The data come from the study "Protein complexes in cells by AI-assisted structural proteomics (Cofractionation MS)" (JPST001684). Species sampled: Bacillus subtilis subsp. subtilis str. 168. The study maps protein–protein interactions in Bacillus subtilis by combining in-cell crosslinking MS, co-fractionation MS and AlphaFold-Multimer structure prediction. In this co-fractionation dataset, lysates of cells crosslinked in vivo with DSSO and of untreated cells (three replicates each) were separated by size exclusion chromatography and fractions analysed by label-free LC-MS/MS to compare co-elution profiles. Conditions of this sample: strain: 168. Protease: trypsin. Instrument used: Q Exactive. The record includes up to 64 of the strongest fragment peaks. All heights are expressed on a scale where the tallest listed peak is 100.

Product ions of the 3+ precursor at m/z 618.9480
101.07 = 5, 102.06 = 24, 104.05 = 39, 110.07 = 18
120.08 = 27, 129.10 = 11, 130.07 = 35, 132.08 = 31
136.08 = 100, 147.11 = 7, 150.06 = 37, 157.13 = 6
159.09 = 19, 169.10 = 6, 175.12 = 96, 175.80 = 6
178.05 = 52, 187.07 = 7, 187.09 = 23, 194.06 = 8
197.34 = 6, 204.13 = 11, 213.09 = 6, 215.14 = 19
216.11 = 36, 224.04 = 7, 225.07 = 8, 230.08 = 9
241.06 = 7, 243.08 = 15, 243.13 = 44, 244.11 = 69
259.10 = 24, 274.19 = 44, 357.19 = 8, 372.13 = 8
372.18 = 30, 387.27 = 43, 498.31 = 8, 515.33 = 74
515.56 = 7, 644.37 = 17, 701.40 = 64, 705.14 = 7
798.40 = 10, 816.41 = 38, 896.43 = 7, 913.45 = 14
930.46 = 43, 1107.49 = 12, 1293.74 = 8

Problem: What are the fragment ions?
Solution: [(175.12, "y1"), (274.19, "y2"), (387.27, "y3"), (515.33, "y4"), (644.37, "y5"), (701.40, "y6"), (816.41, "y7"), (930.46, "y8"), (244.11, "b2"), (357.19, "b3"), (498.31, "y4-17"), (798.40, "y7-18"), (913.45, "y8-17"), (216.11, "a2"), (187.07, "GE internal"), (215.14, "LE-28 internal"), (230.08, "ND internal"), (243.13, "LE internal"), (372.18, "LEE internal"), (101.07, "imm Q"), (102.06, "imm E"), (104.05, "imm M"), (136.08, "imm Y"), (159.09, "imm W")]

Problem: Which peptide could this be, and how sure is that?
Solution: GWLEEM[Oxidation]YNDGEQLVR - very strong

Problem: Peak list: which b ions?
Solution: b2 and b3.

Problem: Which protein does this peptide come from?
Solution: Sporulation-control protein spo0M (spo0M, P71088), residues 217 to 231.